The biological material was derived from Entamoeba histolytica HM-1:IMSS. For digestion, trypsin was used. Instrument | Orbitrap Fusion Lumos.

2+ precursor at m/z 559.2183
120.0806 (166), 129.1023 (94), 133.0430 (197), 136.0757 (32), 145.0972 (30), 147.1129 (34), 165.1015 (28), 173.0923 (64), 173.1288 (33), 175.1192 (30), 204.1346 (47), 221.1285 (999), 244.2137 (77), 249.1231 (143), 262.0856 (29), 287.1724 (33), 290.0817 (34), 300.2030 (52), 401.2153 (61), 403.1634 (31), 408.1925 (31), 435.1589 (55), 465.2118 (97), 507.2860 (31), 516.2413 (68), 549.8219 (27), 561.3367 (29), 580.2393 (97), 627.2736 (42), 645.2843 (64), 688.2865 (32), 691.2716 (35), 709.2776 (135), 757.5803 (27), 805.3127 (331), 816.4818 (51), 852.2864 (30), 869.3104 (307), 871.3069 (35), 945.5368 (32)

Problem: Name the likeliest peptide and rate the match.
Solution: {"TFC[Carbamidomethyl]EDGGM[Oxidation]GK": 0.99}

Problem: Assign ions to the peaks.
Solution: 221.13 [a2], 805.31 [y8-CH4SO], 869.31 [y8], 133.04 [C(cam) immonium], 120.08 [F immonium], 249.12 [b2], 709.28 [y7], 465.21 [y5], 580.24 [y6], 129.10 [y1-H2O], 516.24 [y6-CH4SO], 645.28 [y7-CH4SO], 401.22 [y5-CH4SO], 435.16 [y8²⁺], 204.13 [y2], 691.27 [y7-H2O], 147.11 [y1], 290.08 [internal-C[Carbamidomethyl]E], 287.17 [y3-CH4SO], 408.19 [y4], 403.16 [y8-CH4SO²⁺], 852.29 [y8-NH3], 262.09 [internal-GGM[Oxidation]]

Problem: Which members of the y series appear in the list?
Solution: y1, y2, y4, y5, y6, y7 and y8.